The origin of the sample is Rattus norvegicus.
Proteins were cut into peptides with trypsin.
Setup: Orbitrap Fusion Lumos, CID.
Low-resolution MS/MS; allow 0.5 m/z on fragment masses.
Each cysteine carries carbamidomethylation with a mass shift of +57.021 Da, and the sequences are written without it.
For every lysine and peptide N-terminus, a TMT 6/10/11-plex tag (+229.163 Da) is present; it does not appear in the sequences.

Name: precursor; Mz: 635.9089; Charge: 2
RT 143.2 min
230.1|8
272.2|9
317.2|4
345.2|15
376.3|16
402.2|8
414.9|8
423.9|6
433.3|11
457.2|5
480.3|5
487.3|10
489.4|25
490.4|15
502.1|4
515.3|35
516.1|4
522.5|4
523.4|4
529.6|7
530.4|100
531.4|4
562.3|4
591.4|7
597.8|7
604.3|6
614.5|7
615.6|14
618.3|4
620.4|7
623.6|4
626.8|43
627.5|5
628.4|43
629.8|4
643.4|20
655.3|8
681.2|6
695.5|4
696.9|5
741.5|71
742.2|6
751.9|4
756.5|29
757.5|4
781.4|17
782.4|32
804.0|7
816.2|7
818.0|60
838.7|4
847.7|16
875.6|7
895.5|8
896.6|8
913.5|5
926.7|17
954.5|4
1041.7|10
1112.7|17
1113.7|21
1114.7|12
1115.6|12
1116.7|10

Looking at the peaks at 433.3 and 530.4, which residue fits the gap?
They sit 97.1 apart, and that matches proline (P) (residue mass 97.1).

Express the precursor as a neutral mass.
1269.803 Da, calculated as (m/z − 1.00728) × 2.

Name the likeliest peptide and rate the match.
DGIILPGK
Confidence in the match: 99%
Alternative assignments: -

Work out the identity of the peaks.
317.2 -> a1 | 345.2 -> b1 | 376.3 -> y1 | 402.2 -> b2 | 433.3 -> y2 | 487.3 -> a3 | 515.3 -> b3 | 516.1 -> b3 M+1 | 530.4 -> y3 | 531.4 -> y3 M+1 | 626.8 -> p-H2O²⁺ | 628.4 -> b4 | 643.4 -> y4 | 741.5 -> b5 | 756.5 -> y5 | 757.5 -> y5 M+1 | 838.7 -> b6 | 895.5 -> b7 | 926.7 -> y7

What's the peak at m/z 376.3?
m/z 376.3 represents y1, namely the last residue (K), charge 1+.

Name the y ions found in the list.
y1, y2, y3, y4, y5 and y7.

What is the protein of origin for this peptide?
Large ribosomal subunit protein uL5 (Rpl11, P62914), residues 171 to 178.